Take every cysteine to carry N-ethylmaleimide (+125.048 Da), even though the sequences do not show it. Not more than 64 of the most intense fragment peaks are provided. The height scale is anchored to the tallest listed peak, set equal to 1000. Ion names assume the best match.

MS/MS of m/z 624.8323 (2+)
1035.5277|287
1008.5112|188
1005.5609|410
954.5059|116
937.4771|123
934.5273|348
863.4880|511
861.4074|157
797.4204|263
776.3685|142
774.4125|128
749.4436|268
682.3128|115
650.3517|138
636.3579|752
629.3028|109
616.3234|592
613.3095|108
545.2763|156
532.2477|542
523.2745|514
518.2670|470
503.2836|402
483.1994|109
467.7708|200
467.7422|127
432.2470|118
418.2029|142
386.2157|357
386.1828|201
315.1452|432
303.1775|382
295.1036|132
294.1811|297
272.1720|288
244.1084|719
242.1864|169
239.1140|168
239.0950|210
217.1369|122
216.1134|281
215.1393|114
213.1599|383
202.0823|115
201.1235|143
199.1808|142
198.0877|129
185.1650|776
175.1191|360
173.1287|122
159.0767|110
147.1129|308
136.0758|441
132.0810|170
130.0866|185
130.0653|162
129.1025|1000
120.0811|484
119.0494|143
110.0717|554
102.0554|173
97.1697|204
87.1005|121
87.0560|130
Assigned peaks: 175.1191: y1 +R, 272.1720: y2 +P, 386.2157: y3 +N, 523.2745: y4 +H, 636.3579: y5 +L, 749.4436: y6 +I, 863.4880: y7 +N, 432.2470: y7²⁺, 934.5273: y8 +A, 1005.5609: y9 +A, 503.2836: y9²⁺, 244.1084: b2 +GW, 315.1452: b3 +A, 386.1828: b4 +A, 613.3095: b6 +NI, 483.1994: b5-NH3, 216.1134: a2, 616.3234: parent-NH3²⁺, 87.0560: imm N, 110.0717: imm H
Candidate: GWAANILHNPR, firm
Calculated monoisotopic mass: 1247.6523 Da; Share of listed intensity explained: 42%; Cleavages seen: 9 of 10; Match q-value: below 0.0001; Species: Drosophila melanogaster

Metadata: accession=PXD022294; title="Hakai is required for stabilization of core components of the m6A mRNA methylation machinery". organism=Drosophila melanogaster. Sample conditions: strain: S2R+; material: cells; genotype: control knockdown (lacZ dsRNA). For digestion, trypsin was used. Setup: Q Exactive Plus, HCD.